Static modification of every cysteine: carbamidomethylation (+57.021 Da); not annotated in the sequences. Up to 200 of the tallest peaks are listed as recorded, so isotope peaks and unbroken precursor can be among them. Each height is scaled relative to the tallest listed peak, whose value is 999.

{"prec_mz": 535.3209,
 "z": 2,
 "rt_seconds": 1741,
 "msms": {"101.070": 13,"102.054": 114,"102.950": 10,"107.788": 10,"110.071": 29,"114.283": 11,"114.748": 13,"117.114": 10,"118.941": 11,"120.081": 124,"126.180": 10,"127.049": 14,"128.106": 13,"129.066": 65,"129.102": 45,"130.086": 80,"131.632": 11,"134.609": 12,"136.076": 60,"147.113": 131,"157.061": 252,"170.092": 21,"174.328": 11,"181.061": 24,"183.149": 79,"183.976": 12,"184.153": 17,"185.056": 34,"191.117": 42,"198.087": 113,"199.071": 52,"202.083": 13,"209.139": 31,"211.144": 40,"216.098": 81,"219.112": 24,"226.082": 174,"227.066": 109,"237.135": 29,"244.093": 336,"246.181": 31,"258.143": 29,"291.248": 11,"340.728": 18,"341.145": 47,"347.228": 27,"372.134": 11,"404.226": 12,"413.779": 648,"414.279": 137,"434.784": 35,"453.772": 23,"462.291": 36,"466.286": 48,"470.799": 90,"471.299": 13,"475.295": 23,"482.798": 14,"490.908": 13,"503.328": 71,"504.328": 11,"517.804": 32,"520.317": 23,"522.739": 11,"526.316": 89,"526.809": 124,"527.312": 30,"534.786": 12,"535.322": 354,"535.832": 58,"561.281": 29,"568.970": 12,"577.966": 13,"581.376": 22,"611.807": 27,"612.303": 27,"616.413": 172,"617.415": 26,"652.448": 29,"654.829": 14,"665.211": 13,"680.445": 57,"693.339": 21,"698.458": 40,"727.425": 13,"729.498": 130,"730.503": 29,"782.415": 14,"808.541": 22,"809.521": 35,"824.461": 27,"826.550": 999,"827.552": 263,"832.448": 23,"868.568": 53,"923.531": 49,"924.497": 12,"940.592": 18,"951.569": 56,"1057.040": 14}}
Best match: (+42.01)-SNPIIRTVK
ID confidence: 99%
Other possibilities: none found
PTMs: acetylation on the N-terminus | Formula: C47H84N14O14 | Calculated mass: 1068.6291 Da | Mass error: -1.8 ppm | From protein: NADH-cytochrome b5 reductase 3 (CYB5R3, P00387) | Location: 165-173 | Organism: Homo sapiens | Order not shown by the fragments: none
Labelled peaks: y1 at 147.113, y2 at 246.181, y3 at 347.228, y4 at 503.328, y5 at 616.413, y6 at 729.498, y7 at 826.550, y7++ at 413.779, y8 at 940.592, y8++ at 470.799, b2 at 244.093, b3 at 341.145, b7 at 824.461, b8 at 923.531, y1-H2O at 129.102, y1-NH3 at 130.086, y7-H2O at 808.541, y7-NH3 at 809.521, y8-NH3++ at 462.291, b2-H2O at 226.082, b2-NH3 at 227.066, a1 at 102.054, a2 at 216.098, parent-H2O++ at 526.316, parent-NH3++ at 526.809, parent++ at 535.322, int(PI-CO) at 183.149, int(PI) at 211.144, int(PIIRT) at 581.376, int(PIIRTV) at 680.445, int(PI-CO) isotope at 184.153, y7++ isotope at 414.279, y8++ isotope at 471.299, y4 isotope at 504.328, parent-NH3++ isotope at 527.312, y5 isotope at 617.415, y6 isotope at 730.503, y7 isotope at 827.552

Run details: The analysed material came from Homo sapiens. Enzyme used for proteolysis: trypsin. Which fragmentation method? HCD.